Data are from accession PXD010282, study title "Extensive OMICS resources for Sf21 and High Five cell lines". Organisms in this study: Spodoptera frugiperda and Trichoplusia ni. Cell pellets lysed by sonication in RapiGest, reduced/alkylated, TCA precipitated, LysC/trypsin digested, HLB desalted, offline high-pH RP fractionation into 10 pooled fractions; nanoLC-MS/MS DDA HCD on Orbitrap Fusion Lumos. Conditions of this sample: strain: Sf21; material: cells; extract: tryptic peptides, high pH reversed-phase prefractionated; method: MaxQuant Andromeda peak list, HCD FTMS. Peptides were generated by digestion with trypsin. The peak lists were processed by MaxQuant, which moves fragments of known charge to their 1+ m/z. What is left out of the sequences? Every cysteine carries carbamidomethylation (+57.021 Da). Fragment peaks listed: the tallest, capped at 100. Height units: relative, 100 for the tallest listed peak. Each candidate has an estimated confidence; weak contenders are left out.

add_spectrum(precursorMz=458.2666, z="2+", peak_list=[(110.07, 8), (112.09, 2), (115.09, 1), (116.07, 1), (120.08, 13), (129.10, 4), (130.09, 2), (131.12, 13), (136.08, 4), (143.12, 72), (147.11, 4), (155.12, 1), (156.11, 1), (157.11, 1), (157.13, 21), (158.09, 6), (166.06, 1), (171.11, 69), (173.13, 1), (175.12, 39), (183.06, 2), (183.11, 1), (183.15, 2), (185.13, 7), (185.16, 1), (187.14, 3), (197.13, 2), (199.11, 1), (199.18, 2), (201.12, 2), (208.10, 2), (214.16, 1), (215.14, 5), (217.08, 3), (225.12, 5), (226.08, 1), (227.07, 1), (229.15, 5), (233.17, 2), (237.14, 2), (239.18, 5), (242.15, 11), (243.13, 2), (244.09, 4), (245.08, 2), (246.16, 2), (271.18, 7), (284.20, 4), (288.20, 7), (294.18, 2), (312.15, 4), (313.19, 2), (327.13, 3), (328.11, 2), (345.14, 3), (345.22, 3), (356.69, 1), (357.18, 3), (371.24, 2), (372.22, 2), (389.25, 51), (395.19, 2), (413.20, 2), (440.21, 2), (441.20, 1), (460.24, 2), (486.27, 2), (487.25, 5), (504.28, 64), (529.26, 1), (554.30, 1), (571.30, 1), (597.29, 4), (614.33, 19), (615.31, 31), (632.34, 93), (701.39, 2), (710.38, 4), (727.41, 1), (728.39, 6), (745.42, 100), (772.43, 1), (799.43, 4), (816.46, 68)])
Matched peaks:
ion	m/z
imm. R-17	112.09
a2	143.12
y1-18	157.11
AL-28 internal	157.13
y1-17	158.09
b2	171.11
y1	175.12
AL internal	185.13
TL-28 internal	187.14
TL-18 internal	197.13
LQ-28 internal	214.16
TL internal	215.14
DT internal	217.08
LQ internal	242.15
QD internal	244.09
y2-17	271.18
b3	284.20
y2	288.20
ALQ internal	313.19
QDT-18 internal	327.13
QDT internal	345.14
LQD internal	357.18
y3-18	371.24
y3-17	372.22
y3	389.25
y4-18	486.27
y4-17	487.25
y4	504.28
y5-18	614.33
y5-17	615.31
y5	632.34
y6-18	727.41
y6-17	728.39
y6	745.42
y7-17	799.43
y7	816.46
Plausible peptides:
1) VALQDTLR (confidence 99%)
Modified residues: none; Calculated monoisotopic mass: 914.5185 Da; Precursor mass error: +0.1 ppm; Share of listed intensity explained: 85%; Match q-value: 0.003; Protein: Glutathione S-transferase GST omega1 (SFRICE010915.2, A0A2H1WH63); Position in protein: 145-152; Taxon: Spodoptera frugiperda; Cleavage: one end was not made by the enzyme; Stretches of unproven order: none